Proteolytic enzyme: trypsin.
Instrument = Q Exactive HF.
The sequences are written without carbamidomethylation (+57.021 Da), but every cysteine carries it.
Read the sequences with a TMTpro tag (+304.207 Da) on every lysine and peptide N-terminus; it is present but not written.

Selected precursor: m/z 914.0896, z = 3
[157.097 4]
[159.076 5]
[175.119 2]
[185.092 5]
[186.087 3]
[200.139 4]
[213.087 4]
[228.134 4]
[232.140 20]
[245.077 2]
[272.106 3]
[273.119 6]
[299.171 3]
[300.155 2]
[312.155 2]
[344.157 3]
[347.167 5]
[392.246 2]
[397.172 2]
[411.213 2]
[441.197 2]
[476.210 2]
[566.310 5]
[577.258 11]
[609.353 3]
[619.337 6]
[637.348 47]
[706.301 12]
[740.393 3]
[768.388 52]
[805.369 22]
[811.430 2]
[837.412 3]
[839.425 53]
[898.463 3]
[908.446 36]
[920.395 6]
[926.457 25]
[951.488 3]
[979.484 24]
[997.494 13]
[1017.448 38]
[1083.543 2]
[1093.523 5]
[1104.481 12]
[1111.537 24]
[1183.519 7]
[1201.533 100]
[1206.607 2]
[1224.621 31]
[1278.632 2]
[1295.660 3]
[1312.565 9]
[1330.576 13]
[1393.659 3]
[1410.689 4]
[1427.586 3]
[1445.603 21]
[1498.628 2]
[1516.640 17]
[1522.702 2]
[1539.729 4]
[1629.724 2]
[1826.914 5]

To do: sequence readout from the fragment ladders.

Neutral precursor mass: 2739.247 Da, from m/z 914.0896 at charge 3+.

y series, C-terminal residue first, counted from water plus a proton (19.018):
y1 175.119: +156.101 = R
y2 232.140: +57.021 = G
y3 347.167: +115.027 = D
y4 476.210: +129.043 = E
y5 577.258: +101.048 = T
y6 706.301: +129.043 = E
y7 805.369: +99.068 = V
y8 920.395: +115.026 = D
y9 1017.448: +97.053 = P
y10 1104.481: +87.033 = S
y11 1201.533: +97.052 = P
y12 1330.576: +129.043 = E
y13 1445.603: +115.027 = D
y14 1516.640: +71.037 = A
y15 1629.724: +113.084 = L/I
From the last y ion to the whole peptide (MH+): 1110.53 = a stretch that the mass alone does not identify

b ladder, read from the N-terminal end, beginning with a proton (1.007):
b1 392.246: +391.239 = S with the terminal +304.21
b3 566.310: +174.064 = possibly S + S
b4 637.348: +71.038 = A
b5 768.388: +131.040 = M
b6 839.425: +71.037 = A
b7 926.457: +87.032 = S
b8 997.494: +71.037 = A
b9 1111.537: +114.043 = N
b10 1224.621: +113.084 = L/I
b11 1295.660: +71.039 = A
b12 1410.689: +115.029 = D
b13 1539.729: +129.040 = E

Partial sequence: S[174.064 Da]AMASANLADEPSPDVETEDGR. L stands for leucine or isoleucine, which have the same mass.

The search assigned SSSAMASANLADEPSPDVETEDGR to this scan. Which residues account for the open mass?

174.064 Da is SS, whose residues add up to 174.064.
The peptide's calculated mass is 2739.247 Da.

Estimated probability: 0.99
Interpreted peaks:
1201.533,y11
839.425,b6
768.388,b5
637.348,b4
1017.448,y9
908.446,b7-H2O
1224.621,b10
926.457,b7
979.484,b8-H2O
1111.537,b9
805.369,y7
1445.603,y13
232.140,y2
1516.640,y14
1330.576,y12
997.494,b8
706.301,y6
1104.481,y10
577.258,y5
1312.565,y12-H2O
1183.519,y11-H2O
920.395,y8
273.119,int SAN
619.337,b4-H2O
566.310,b3
159.076,int SA
1093.523,b9-H2O
185.092,int PS
347.167,y3
1539.729,b13
1410.689,b12
213.087,int PD
157.097,int PS-CO
200.139,int NL-CO
228.134,int NL
1427.586,y13-H2O
898.463,a7
1393.659,b12-NH3
186.087,int AN
740.393,a5
1295.660,b11
344.157,int ASAN
299.171,int ANL
609.353,a4
397.172,int PSPD
1278.632,b11-NH3
312.155,int PDV
1498.628,y14-H2O
476.210,y4
245.077,int DE
392.246,b1
1206.607,b10-H2O
1522.702,b13-NH3
175.119,y1
300.155,int LAD
811.430,a6
1629.724,y15
1083.543,a9
441.197,int PDVE